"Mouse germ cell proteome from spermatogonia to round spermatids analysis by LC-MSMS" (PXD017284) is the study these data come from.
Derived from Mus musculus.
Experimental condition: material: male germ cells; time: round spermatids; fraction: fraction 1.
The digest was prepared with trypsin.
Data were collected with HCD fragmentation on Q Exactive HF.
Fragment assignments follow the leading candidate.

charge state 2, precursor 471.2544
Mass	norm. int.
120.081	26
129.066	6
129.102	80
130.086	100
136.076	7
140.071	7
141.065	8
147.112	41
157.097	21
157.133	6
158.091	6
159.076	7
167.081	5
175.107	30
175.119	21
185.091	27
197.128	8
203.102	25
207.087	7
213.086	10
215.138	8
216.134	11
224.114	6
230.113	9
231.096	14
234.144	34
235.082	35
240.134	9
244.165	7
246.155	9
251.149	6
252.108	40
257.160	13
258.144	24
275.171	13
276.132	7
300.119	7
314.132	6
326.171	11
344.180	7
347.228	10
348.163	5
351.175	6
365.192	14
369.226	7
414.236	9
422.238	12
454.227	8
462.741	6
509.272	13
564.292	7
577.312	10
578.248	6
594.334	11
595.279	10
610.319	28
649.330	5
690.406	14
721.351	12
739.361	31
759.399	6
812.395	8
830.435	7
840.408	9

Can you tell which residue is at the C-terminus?
Lysine, written K.

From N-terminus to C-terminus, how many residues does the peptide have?
8 amino acid residues.

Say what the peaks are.
147.11: y1, 234.14: y2, 347.23: y3, 577.31: y5, 690.41: y6, 414.24: y7^2, 252.11: b2, 365.19: b3, 595.28: b5, 129.10: y1-H2O, 130.09: y1-NH3, 216.13: y2-H2O, 235.08: b2-NH3, 348.16: b3-NH3, 224.11: a2, 462.74: p-NH3^2, 326.17: int LTE-H2O, 344.18: int LTE

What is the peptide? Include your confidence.
NHLTEISK
Est. probability: 99%

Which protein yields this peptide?
BC022960 protein (Gm15246, Q8R1X0), residues 247 to 254.

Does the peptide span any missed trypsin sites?
Zero missed sites.

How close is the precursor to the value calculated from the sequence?
The calculated value is m/z 471.2562, and the resulting error is -3.8 ppm.